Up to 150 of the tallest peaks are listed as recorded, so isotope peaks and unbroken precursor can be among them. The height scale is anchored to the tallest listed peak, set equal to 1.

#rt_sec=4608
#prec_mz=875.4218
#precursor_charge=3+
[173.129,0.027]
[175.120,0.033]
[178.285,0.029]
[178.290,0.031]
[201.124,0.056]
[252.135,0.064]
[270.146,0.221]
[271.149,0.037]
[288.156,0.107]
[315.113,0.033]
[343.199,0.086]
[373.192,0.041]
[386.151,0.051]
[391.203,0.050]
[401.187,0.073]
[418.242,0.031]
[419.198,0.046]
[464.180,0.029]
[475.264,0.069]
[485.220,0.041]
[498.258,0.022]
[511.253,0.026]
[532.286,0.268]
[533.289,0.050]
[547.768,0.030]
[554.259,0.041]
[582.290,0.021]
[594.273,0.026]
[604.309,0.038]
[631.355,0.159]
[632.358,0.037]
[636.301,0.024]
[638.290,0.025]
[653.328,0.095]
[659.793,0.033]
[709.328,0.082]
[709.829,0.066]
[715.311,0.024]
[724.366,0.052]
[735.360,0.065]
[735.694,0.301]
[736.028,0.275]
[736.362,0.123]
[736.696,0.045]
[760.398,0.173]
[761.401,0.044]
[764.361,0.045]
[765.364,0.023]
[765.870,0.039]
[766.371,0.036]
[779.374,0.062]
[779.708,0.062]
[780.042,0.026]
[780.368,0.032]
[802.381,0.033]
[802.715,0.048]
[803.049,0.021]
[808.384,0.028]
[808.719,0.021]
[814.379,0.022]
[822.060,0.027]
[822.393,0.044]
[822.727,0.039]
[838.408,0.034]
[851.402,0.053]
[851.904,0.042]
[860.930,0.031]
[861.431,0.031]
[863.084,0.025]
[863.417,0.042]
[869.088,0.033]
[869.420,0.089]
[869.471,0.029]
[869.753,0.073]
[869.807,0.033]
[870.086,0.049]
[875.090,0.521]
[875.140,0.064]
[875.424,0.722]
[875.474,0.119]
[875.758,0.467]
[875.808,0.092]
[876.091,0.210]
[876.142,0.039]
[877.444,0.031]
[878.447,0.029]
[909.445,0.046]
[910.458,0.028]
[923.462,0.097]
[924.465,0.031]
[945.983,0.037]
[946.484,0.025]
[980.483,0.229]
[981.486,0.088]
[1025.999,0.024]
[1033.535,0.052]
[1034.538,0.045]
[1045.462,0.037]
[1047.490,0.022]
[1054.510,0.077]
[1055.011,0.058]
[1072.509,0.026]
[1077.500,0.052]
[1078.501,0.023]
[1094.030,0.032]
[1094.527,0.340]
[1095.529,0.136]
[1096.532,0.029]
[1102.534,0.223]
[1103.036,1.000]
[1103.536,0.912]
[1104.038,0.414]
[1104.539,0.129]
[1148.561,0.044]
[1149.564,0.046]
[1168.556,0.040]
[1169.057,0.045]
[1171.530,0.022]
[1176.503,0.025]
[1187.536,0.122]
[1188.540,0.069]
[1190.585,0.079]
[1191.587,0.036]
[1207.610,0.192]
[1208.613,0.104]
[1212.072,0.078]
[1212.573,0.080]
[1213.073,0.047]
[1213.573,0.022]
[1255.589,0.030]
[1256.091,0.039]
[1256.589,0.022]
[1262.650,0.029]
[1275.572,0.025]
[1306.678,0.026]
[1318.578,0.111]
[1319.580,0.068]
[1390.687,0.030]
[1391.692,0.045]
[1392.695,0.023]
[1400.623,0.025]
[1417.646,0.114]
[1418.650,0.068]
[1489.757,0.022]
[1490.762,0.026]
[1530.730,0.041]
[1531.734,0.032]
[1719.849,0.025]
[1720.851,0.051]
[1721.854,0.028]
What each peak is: 175.120 y1, 418.242 y4, 475.264 y5, 532.286 y6, 631.355 y7, 760.398 y8, 923.462 y9, 980.483 y10, 1094.527 y11, 547.768 y11^2+, 1207.610 y12, 604.309 y12^2+, 1306.678 y13, 554.259 b6, 653.328 b7, 724.366 b8, 838.408 b9, 909.445 b10, 1072.509 b11, 1187.536 b12, 1318.578 b13, 1417.646 b14, 1530.730 b15, 1077.500 y11-17, 1190.585 y12-17, 636.301 b7-17, 1400.623 b14-17, 869.420 parent-18^3+, 875.424 parent^3+, 464.180 internal NAYD, 511.253 internal PENAV, 582.290 internal PENAVA, 533.289 y6 isotope, 632.358 y7 isotope, 761.401 y8 isotope, 869.753 parent-18^3+ isotope, 870.086 parent-18^3+ 2nd isotope, 875.758 parent^3+ isotope, 876.091 parent^3+ 2nd isotope, 924.465 y9 isotope, 981.486 y10 isotope, 1078.501 y11-17 isotope, 1095.529 y11 isotope, 1096.532 y11 2nd isotope, 1188.540 b12 isotope, 1191.587 y12-17 isotope, 1208.613 y12 isotope, 1319.580 b13 isotope, 1418.650 b14 isotope, 1531.734 b15 isotope
Call: AAPENAVANAYDMVINGYEVGGGSVR
Est. probability: 0.99
Mods: none | Molecular formula: C112H174N32O39S | Precursor mass error: +3.8 ppm | Share of listed intensity explained: 39% | Precursor neutral mass: 2623.244 Da

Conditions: This one is from Escherichia coli. The sample was digested using trypsin. The fragmentation method was HCD, and the measurements were made on Orbitrap Fusion Lumos.